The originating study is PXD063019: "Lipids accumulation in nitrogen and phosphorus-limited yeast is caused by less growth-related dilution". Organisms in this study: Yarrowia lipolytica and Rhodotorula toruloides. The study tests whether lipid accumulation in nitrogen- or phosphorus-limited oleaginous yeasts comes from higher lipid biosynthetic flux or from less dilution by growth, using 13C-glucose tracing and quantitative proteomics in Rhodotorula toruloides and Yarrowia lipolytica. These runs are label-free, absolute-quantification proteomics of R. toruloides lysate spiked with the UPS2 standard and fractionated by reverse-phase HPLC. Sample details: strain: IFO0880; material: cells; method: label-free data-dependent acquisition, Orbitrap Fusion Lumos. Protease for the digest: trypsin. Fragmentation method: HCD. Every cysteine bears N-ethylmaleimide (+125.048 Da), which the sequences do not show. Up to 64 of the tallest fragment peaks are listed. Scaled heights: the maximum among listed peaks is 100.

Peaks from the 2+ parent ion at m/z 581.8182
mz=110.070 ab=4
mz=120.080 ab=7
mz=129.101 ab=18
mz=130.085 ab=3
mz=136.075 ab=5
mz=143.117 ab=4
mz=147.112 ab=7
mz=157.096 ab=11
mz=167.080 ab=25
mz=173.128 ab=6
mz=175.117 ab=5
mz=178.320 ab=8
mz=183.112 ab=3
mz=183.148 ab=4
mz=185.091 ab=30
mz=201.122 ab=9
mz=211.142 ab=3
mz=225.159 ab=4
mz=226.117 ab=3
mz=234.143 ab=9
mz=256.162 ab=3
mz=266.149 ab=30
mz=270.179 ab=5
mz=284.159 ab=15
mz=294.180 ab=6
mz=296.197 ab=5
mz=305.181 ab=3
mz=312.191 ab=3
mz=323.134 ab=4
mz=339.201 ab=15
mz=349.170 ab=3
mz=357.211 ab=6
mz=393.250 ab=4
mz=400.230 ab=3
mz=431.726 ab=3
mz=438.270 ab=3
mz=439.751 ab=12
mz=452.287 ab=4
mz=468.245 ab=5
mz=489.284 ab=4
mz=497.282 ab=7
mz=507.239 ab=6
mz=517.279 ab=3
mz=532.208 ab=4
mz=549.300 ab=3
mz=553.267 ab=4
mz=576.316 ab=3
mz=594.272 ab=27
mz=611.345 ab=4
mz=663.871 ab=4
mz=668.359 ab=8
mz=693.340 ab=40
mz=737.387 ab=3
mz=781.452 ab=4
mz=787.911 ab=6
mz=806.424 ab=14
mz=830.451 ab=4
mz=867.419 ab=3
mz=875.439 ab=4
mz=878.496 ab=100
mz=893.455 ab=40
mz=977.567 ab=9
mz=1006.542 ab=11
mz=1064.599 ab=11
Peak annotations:
a2	129.101
y1-17	130.085
y1	147.112
b2	157.096
y2	234.143
b3	270.179
b4-18	339.201
y3	349.170
b4	357.211
b5-18	452.287
y5	507.239
y6	594.272
y7	693.340
y8	806.424
y9-18	875.439
y9	893.455
y10	1006.542
First choice: GVISLVSSADSK
Reliability: confident, 99%
Formula: C49H87N13O19 | Error: -2.0 ppm | Intensity explained: 36% | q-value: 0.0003 | Precursor neutral mass: 1161.622 Da